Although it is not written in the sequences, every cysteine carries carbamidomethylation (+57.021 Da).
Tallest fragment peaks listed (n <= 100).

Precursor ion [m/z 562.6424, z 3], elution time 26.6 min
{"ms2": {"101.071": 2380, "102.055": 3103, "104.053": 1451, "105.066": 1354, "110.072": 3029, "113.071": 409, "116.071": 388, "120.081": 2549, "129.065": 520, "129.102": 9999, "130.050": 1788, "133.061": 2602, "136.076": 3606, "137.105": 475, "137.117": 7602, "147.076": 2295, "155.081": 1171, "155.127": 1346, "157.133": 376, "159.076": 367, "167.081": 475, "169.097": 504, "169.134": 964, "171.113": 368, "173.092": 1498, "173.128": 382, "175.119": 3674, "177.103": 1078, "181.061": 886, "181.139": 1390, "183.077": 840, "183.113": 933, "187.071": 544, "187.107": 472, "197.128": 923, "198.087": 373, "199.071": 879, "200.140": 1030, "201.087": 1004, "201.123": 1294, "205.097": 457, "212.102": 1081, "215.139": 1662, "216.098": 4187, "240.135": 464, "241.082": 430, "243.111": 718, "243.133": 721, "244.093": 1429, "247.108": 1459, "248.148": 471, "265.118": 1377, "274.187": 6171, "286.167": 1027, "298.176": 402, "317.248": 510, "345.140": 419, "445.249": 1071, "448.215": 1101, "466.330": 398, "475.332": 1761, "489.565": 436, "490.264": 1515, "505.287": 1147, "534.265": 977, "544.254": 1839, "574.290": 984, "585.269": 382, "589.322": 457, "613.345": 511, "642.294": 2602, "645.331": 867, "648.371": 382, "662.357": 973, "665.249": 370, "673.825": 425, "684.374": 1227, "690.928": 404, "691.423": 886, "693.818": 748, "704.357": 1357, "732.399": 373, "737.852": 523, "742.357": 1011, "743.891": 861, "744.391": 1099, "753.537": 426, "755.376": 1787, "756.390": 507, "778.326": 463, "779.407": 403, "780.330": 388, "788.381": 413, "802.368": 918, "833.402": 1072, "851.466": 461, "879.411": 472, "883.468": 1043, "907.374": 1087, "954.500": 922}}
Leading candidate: KAYGQALAKLGHASDR
Confidence: confident, 99%
Formula: C73H120N24O22
Precursor error: +2.6 ppm
Share of listed intensity explained: 24%
Organism: Homo sapiens
Identified fragments: 175.119 -> y1 +R, 448.215 -> y4 +ASD, 585.269 -> y5 +H, 642.294 -> y6 +G, 755.376 -> y7 +L, 883.468 -> y8 +K, 954.500 -> y9 +A, 662.357 -> y13^2, 743.891 -> y14^2 +Y, 779.407 -> y15^2 +A, 200.140 -> b2 +KA, 732.399 -> b7, 756.390 -> b15^2, 216.098 -> y4-17^2, 183.113 -> b2-17, 101.071 -> immonium Q, 110.072 -> immonium H, 136.076 -> immonium Y, 744.391 -> y14^2 13C

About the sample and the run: Species of origin: Homo sapiens. Recorded for this sample: strain: MCF-7; material: cell lysate; method: SILAC, Q Exactive; silac pair: MCF-7 vs MCF-7 control. The proteins had been digested by trypsin. MS2 fragmentation method: HCD.